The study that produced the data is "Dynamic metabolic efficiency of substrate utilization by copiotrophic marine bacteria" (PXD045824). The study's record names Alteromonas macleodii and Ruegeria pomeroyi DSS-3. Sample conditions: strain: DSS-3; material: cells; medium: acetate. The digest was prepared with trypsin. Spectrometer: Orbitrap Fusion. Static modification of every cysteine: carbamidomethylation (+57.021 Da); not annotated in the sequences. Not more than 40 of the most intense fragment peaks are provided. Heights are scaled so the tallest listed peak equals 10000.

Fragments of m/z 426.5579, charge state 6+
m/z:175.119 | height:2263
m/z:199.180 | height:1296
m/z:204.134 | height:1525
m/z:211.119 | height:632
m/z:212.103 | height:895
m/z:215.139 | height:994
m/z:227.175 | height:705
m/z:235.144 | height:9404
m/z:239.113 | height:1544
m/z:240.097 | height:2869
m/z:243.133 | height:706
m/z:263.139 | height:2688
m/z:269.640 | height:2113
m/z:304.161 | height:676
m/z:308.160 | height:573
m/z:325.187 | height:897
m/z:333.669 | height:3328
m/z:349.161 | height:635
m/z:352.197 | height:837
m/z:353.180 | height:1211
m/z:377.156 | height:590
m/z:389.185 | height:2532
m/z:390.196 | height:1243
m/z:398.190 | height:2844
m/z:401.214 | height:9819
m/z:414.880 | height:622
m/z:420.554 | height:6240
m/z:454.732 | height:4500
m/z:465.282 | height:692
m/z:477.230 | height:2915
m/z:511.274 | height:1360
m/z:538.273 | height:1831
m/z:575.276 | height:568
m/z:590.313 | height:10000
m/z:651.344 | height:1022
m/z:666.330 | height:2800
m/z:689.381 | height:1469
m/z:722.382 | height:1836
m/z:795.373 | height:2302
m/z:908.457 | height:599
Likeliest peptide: TLLPLIGADLWFTGEAAPEGTPER, probability 0.60
Measured neutral mass: 2553.304 Da
Fragment matches:
m/z:175.119 | height:2263 | ann:y1+
m/z:199.180 | height:1296 | ann:unknown
m/z:204.134 | height:1525 | ann:unknown
m/z:211.119 | height:632 | ann:unknown
m/z:212.103 | height:895 | ann:unknown
m/z:215.139 | height:994 | ann:b2+
m/z:227.175 | height:705 | ann:unknown
m/z:235.144 | height:9404 | ann:unknown
m/z:239.113 | height:1544 | ann:unknown
m/z:240.097 | height:2869 | ann:unknown
m/z:243.133 | height:706 | ann:unknown
m/z:263.139 | height:2688 | ann:unknown
m/z:269.640 | height:2113 | ann:unknown
m/z:304.161 | height:676 | ann:y2+
m/z:308.160 | height:573 | ann:unknown
m/z:325.187 | height:897 | ann:unknown
m/z:333.669 | height:3328 | ann:unknown
m/z:349.161 | height:635 | ann:unknown
m/z:352.197 | height:837 | ann:unknown
m/z:353.180 | height:1211 | ann:unknown
m/z:377.156 | height:590 | ann:unknown
m/z:389.185 | height:2532 | ann:unknown
m/z:390.196 | height:1243 | ann:unknown
m/z:398.190 | height:2844 | ann:unknown
m/z:401.214 | height:9819 | ann:y3+
m/z:414.880 | height:622 | ann:unknown
m/z:420.554 | height:6240 | ann:unknown
m/z:454.732 | height:4500 | ann:unknown
m/z:465.282 | height:692 | ann:unknown
m/z:477.230 | height:2915 | ann:unknown
m/z:511.274 | height:1360 | ann:unknown
m/z:538.273 | height:1831 | ann:unknown
m/z:575.276 | height:568 | ann:unknown
m/z:590.313 | height:10000 | ann:unknown
m/z:651.344 | height:1022 | ann:unknown
m/z:666.330 | height:2800 | ann:unknown
m/z:689.381 | height:1469 | ann:unknown
m/z:722.382 | height:1836 | ann:unknown
m/z:795.373 | height:2302 | ann:unknown
m/z:908.457 | height:599 | ann:unknown
Probable co-eluting peptide: YVLSGEGK, 2+, precursor 426.73. Ions: 204.13 -> y2+, 263.14 -> b2+, 390.20 -> y4+, 477.23 -> y5+, 590.31 -> y6+, 689.38 -> y7+